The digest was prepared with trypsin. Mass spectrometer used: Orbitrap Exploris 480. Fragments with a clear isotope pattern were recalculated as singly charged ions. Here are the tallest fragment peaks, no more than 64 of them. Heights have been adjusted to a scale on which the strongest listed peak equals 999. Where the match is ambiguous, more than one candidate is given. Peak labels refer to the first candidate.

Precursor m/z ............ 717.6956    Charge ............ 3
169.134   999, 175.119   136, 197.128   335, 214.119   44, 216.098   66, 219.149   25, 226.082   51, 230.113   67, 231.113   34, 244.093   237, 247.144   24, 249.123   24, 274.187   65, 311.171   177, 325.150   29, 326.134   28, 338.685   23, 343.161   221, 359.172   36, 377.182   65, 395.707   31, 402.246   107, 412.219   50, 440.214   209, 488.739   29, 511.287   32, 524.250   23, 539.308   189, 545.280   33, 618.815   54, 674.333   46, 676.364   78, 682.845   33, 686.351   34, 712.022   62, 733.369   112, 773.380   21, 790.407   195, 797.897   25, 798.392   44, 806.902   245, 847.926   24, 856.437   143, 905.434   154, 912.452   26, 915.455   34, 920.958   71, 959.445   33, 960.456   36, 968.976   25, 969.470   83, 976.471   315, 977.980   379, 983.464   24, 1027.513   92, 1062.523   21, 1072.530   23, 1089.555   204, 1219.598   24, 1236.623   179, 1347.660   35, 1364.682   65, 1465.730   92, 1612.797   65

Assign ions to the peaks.
ion	m/z
y1 +R	175.119
y2 +V	274.187
y3 +Q	402.246
y4 +H	539.308
y5 +H	676.364
y5++	338.685
y6 +N	790.407
y6++	395.707
y7 +D	905.434
y8 +A	976.471
y8++	488.739
y9 +L	1089.555
y9++	545.280
y10 +F	1236.623
y10++	618.815
y11 +Q	1364.682
y11++	682.845
y12 +T	1465.730
y12++	733.369
y14++ +VF	856.437
y15++ +E	920.958
y16++ +N	977.980
y17++ +V	1027.513
b2 +PV	197.128
b3 +N	311.171
b4 +E	440.214
b6 +VF	686.351
b8 +TQ	915.455
b9 +F	1062.523
y6-NH3	773.380
y8-NH3	959.445
y9-NH3	1072.530
y10-NH3	1219.598
y11-NH3	1347.660
y11-NH3++	674.333
y14-NH3++	847.926
y15-NH3++	912.452
y16-H2O++	968.976
y16-NH3++	969.470
a2	169.134
a4	412.219
parent-NH3+++	712.022
int(VN)	214.119
int(NE-CO)	216.098
int(VF-CO)	219.149
int(NE-H2O)	226.082
int(TQ)	230.113
int(FT-H2O)	231.113
int(NE)	244.093
int(VF)	247.144
int(FT)	249.123
int(VNE-H2O)	325.150
int(VNE)	343.161
int(FTQ-H2O)	359.172
int(FTQ)	377.182
int(FTQF)	524.250
y8-NH3 isotope	960.456

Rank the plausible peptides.
PVNEVFTQFLADNHHQVR, probability 0.99

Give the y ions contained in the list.
y1, y2, y3, y4, y5, y6, y7, y8, y9, y10, y11, y12, y14, y15, y16 and y17.

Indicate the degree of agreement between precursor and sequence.
Theoretical m/z = 717.6959, thus error = -0.4 ppm.